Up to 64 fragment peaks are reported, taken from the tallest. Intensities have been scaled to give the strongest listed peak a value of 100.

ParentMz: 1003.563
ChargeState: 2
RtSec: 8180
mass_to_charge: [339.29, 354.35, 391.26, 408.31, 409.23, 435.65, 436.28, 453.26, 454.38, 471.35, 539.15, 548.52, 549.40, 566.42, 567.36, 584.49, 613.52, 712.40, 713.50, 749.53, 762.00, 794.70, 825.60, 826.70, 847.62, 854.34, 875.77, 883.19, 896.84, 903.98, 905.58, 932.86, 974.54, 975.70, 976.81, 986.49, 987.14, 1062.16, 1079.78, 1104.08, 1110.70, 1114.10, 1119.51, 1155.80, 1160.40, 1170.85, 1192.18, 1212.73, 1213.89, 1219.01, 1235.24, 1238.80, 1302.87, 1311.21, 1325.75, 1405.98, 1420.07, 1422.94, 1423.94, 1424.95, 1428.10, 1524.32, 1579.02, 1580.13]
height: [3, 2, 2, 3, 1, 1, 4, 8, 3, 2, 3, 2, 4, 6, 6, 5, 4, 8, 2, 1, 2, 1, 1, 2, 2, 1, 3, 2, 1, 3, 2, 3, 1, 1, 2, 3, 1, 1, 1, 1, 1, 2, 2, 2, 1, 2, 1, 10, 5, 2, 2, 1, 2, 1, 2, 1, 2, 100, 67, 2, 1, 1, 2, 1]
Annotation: 566.42 = b6-H2O; 584.49 = b6; 613.52 = y5; 1212.73 = y11; 1213.89 = y11 isotope; 1422.94 = y13; 1423.94 = y13 isotope; 1579.02 = y15; 1580.13 = y15 isotope
Rank 1: ISLNGVPISNDAIVELVSR(+10) (0.99)
Mods: a heavy SILAC label on R19; Molecular formula: C81[13C]6H150N20[15N]4O29; Calculated mass: 2005.1083 Da; Cleavages seen: 4 of 18; Residues whose order the peaks leave open: I1-N4, G5-V6, P7-I8, S9-V14, E15-R19

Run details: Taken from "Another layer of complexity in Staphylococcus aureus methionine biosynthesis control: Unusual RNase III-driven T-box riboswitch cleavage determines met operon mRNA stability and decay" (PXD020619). The sample material stems from Staphylococcus aureus subsp. aureus str. Newman. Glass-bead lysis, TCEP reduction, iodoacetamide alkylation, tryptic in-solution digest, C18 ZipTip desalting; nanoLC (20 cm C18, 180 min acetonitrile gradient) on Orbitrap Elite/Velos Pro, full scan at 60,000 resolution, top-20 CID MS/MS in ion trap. The digesting enzyme was trypsin. Tandem mass spectra were obtained by CID. The fragment scans are low resolution (about ±0.5 m/z).